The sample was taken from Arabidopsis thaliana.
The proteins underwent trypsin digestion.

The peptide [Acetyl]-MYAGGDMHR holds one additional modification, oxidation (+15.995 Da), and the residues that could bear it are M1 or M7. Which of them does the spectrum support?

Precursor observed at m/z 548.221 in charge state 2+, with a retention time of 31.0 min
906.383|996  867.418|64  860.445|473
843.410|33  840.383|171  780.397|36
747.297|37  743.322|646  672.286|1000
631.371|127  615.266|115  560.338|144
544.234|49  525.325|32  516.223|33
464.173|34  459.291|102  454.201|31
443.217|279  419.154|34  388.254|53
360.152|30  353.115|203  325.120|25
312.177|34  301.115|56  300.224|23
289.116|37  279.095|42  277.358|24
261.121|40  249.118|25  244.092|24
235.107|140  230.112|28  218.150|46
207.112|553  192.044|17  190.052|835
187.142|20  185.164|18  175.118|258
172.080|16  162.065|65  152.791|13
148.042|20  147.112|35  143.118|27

The site is M1, that is, [Acetyl]-M[Oxidation]YAGGDMHR. M1 fits b(1) at 190.052, y(6) at 672.286 and y(8) at 906.383; the alternative, M7, fails to.

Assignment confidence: 0.99
Interpreted peaks: 672.29: y(6), 906.38: y(8), 190.05: b(1), 743.32: y(7), 207.11: internal YA-CO, 443.22: y(3), 175.12: y(1), 353.12: b(2), 235.11: internal YA, 615.27: y(5), 301.12: internal AGGD, 289.12: b(2)-CH4SO, 312.18: y(2), 516.22: parent-CH4SO^2, 360.15: b(3)-CH4SO, 325.12: a(2)